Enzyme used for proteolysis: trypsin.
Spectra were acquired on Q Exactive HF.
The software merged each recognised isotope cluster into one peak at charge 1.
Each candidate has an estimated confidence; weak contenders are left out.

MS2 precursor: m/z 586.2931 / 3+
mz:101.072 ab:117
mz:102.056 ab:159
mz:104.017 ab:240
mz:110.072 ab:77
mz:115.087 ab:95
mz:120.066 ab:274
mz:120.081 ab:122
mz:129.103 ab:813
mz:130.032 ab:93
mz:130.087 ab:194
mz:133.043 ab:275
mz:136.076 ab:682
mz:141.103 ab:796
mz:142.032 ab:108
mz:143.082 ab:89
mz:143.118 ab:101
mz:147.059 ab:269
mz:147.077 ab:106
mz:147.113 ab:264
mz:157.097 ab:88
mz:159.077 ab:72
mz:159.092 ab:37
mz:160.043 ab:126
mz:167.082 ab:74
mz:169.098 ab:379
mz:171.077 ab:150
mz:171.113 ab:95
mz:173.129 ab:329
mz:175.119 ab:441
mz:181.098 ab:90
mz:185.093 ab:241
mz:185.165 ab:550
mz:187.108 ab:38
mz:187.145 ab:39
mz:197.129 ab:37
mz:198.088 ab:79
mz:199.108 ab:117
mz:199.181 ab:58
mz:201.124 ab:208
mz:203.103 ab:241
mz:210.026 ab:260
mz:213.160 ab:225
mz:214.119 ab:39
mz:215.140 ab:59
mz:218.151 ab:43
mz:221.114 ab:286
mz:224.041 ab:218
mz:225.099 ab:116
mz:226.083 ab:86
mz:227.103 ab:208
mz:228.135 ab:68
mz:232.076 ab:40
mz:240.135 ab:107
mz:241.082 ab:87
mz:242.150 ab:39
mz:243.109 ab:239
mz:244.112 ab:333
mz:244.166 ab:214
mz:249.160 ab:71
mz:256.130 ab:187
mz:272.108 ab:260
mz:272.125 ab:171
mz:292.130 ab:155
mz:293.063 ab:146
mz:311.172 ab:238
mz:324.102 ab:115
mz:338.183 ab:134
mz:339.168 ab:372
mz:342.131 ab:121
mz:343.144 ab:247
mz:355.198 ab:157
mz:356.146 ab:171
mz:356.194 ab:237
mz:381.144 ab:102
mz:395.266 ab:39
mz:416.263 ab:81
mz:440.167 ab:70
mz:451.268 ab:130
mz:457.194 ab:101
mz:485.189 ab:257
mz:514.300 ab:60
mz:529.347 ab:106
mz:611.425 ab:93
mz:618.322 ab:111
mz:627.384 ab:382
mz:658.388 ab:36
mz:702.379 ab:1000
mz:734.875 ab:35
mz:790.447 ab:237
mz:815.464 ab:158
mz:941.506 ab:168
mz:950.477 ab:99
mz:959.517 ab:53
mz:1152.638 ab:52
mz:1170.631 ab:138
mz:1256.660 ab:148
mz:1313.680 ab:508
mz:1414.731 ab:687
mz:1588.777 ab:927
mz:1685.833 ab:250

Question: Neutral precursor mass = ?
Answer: 1755.857 Da [(m/z − 1.00728) × 3].

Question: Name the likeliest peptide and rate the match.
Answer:
1. APC[Propionamide]TGPSREEELAAVR | 0.85

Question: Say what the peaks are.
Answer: {"y14": 1588.777, "a2": 141.103, "y13": 1414.731, "y12": 1313.680, "y1": 175.119, "b2": 169.098, "y15": 1685.833, "b3": 343.144, "internal-TGP": 256.130, "imm(E)": 102.056, "y11": 1256.660, "y5": 529.347, "y4": 416.263, "internal-AAV": 242.150, "y6": 658.388}